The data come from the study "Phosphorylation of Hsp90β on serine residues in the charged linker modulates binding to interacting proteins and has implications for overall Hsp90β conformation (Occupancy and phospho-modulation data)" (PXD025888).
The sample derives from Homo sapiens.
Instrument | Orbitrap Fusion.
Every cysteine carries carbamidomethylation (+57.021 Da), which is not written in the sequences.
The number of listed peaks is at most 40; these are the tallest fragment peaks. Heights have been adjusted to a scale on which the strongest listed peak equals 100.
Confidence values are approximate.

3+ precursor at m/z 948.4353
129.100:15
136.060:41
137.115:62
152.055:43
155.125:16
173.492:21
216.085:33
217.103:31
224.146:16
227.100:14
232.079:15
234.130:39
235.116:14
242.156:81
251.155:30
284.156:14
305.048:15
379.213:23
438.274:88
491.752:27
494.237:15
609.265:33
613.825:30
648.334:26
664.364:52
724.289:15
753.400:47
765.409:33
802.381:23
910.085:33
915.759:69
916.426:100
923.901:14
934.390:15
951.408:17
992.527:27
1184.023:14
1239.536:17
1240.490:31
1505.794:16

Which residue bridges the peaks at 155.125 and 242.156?
The two peaks differ by 87.031; this matches serine (S), residue mass 87.032.

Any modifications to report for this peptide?
Yes, modified as follows: a heavy SILAC label on K2, phosphorylation on S13 and a heavy SILAC label on K24.

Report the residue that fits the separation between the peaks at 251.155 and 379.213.
Observed difference: 128.058. Matching residue: glutamine (Q). Residue mass: 128.059.

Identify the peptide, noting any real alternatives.
NK[Label:13C(6)15N(2)]QDDDLNCEPLS[Phospho]PHNITPEPVSK[Label:13C(6)15N(2)], probability 0.99

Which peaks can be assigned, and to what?
y1-H2O 137.115
y1 155.125
y2-H2O 224.146
internal EP 227.100
b2-NH3 234.130
internal PH 235.116
y2 242.156
b2 251.155
y5^2+ 284.156
b3 379.213
y4 438.274
b4 494.237
b5 609.265
y11^2+ 613.825
y12-H3PO4^2+ 648.334
y6 664.364
b6 724.289
y14-H3PO4^2+ 753.400
y7 765.409
y14^2+ 802.381
p-H3PO4^3+ 915.759
b8-NH3 934.390
b8 951.408
y9 992.527
y21-H3PO4^2+ 1184.023
b10 1240.490
y14-H3PO4 1505.794

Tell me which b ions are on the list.
b2, b3, b4, b5, b6, b8 and b10.

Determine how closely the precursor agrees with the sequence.
Calculation gives m/z 948.4345, hence an error of +0.9 ppm.